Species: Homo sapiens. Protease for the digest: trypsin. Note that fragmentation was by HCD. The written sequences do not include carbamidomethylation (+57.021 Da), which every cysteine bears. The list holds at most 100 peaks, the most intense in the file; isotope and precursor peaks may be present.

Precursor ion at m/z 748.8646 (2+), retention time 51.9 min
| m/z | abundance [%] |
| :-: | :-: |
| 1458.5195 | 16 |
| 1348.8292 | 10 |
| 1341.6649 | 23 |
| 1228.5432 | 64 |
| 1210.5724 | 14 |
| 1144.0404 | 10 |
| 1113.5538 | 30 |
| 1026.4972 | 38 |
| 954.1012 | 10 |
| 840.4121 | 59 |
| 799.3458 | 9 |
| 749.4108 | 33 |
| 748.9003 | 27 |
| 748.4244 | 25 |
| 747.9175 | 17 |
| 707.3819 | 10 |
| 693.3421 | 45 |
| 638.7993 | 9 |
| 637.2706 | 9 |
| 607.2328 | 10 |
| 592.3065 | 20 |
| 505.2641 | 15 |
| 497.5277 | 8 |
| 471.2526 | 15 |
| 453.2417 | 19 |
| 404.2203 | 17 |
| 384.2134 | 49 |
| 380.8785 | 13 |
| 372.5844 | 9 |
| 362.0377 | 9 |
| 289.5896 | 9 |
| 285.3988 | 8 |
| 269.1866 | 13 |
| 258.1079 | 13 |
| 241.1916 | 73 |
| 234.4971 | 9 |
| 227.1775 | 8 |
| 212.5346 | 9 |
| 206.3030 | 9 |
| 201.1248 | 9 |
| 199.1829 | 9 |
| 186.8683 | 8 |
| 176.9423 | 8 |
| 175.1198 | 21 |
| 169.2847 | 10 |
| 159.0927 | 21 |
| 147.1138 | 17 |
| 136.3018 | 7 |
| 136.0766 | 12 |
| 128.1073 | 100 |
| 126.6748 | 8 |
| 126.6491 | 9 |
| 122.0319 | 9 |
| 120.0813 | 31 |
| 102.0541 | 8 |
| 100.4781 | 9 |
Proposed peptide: (ac)-LLDSWFTSTQEK
P(correct): 99%
Formula: C68H101N15O23; Calculated mass: 1495.7195 Da; Mass error: -3.2 ppm; Matched intensity: 57%; Source protein: Protein jagunal homolog 1 (JAGN1, Q8N5M9); Location: 169-180; Neutral mass: 1495.715 Da; Residues the ladder does not order: L1-L2, Q10-E11
Annotation: 147.1138 [y1], 404.2203 [y3], 505.2641 [y4], 592.3065 [y5], 693.3421 [y6], 840.4121 [y7], 1026.4972 [y8], 1228.5432 [y10], 269.1866 [b2], 384.2134 [b3], 471.2526 [b4], 453.2417 [b4-H2O], 128.1073 [a1], 241.1916 [a2], 258.1079 [internal QE], 102.0541 [Imm-E], 120.0813 [Imm-F], 159.0927 [Imm-W]